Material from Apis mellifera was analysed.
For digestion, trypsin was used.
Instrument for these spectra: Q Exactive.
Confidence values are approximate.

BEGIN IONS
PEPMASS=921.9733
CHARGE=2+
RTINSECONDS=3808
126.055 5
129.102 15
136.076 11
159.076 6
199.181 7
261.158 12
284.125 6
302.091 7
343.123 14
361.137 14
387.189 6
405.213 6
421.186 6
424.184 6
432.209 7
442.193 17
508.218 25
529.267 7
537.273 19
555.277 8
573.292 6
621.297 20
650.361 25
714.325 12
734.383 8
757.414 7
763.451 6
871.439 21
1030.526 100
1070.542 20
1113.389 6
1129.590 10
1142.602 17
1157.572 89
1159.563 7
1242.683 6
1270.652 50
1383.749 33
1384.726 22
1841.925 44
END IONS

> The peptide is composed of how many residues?
17 residues.

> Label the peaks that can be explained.
y2 261.158, y3 421.186, y4 508.218, y5 621.297, y6 734.383, y7 871.439, y9 1070.542, y10 1157.572, y11 1270.652, y12 1383.749, b2 159.076, b4 361.137, b6 573.292, b11(2+) 555.277, y1-H2O 129.102, b4-H2O 343.123, b5-H2O 442.193

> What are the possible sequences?
GTDSVLLSAQHLLSC(+57.02)NK - 0.99

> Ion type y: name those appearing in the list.
y2, y3, y4, y5, y6, y7, y9, y10, y11 and y12.

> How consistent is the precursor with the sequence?
That is an error of +0.8 ppm, since the calculated m/z is 921.9726.

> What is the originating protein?
Uncharacterized peptidase C1-like protein F26E4.3 isoform X1 (409789, A0A7M7IFF5), residues 260 to 276.